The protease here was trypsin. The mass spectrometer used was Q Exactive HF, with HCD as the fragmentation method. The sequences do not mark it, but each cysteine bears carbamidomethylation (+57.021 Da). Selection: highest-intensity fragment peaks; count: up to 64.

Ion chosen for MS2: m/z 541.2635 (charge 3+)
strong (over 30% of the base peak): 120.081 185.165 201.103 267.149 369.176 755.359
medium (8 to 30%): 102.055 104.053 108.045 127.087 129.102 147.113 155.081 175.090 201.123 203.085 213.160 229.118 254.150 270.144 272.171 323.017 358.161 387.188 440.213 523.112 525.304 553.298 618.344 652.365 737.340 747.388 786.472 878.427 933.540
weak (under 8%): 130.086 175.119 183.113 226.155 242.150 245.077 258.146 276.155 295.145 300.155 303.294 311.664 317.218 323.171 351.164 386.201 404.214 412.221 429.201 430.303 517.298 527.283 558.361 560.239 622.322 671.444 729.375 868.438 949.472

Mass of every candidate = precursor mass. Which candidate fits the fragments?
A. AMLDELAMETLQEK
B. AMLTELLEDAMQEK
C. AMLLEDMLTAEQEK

A, sequence AMLDELAMETLQEK.

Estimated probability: 0.99
Fragment ions:
102.055: E immonium
104.053: M immonium
129.102: y1-H2O+
130.086: y1-NH3+
147.113: y1+
175.090: a2+
203.085: b2+
258.146: y2-H2O+
276.155: y2+
386.201: y3-H2O+
387.188: y3-NH3+
404.214: y3+
517.298: y4+
560.239: b5+
618.344: y5+
729.375: y6-H2O+
747.388: y6+
878.427: y7+
949.472: y8+